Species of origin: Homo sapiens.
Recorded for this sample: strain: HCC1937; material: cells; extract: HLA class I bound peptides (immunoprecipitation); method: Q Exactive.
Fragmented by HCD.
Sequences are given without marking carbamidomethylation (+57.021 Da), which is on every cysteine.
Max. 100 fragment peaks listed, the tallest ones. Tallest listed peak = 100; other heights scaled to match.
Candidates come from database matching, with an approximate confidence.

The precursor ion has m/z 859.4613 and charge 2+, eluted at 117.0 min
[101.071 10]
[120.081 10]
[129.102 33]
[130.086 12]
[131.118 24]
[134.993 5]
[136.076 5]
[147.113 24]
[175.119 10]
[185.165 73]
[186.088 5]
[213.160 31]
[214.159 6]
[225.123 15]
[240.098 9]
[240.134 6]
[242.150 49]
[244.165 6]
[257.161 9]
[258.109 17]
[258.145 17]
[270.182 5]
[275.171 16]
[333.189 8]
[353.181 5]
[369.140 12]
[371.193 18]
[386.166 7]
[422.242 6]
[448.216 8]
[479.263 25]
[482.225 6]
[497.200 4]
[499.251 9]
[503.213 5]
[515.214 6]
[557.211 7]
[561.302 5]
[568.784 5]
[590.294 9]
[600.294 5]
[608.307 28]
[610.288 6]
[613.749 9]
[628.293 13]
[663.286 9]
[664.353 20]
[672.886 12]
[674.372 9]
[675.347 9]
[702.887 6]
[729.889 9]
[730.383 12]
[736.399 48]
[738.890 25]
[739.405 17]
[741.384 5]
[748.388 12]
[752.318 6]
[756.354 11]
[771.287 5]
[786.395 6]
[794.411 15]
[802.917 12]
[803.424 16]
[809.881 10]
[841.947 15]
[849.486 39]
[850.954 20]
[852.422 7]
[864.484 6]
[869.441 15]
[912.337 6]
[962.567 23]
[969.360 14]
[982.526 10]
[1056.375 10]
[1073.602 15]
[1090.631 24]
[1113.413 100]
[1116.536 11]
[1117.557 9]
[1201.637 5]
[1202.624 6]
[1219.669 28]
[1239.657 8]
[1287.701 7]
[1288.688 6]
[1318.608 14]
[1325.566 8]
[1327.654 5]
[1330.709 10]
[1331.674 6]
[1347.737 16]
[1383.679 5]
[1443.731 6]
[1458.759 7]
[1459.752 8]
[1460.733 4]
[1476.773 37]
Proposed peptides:
  LQEQEQLLKEGFQK, 0.99
Mods: none
Calculated monoisotopic mass: 1716.9046 Da
Precursor mass error: +2.0 ppm
Share of listed intensity explained: 57%
Bond coverage: 13 of 13
Protein match: Guanylate-binding protein 1 (GBP1, P32455)
Location: 554-567
Observed mass: 1716.908 Da
Fragment ions:
imm Q	101.071
imm F	120.081
y1-18	129.102
y1-17	130.086
y1	147.113
a2	214.159
b2-17	225.123
internal-QE-18	240.098
b2	242.150
y2-18	257.161
internal-QE	258.109
y2-17	258.145
y2	275.171
b3-18	353.181
b3	371.193
internal-QEQ	386.166
y3	422.242
y4	479.263
b4-17	482.225
b4	499.251
internal-QEQE	515.214
y5-18	590.294
y5	608.307
b5-18	610.288
b5	628.293
y11^2+	674.372
y12-18^2+	729.889
y12-17^2+	730.383
y6	736.399
y12^2+	738.890
b6	756.354
y13-17^2+	794.411
y13^2+	802.917
y13^2+ iso1	803.424
y7	849.486
prec-17^2+	850.954
b7-17	852.422
b7	869.441
y8	962.567
b8	982.526
y9-17	1073.602
y9	1090.631
y10	1219.669
b10	1239.657
y11-17	1330.709
y11	1347.737
b12	1443.731
y12-18	1458.759
y12-17	1459.752
y12	1476.773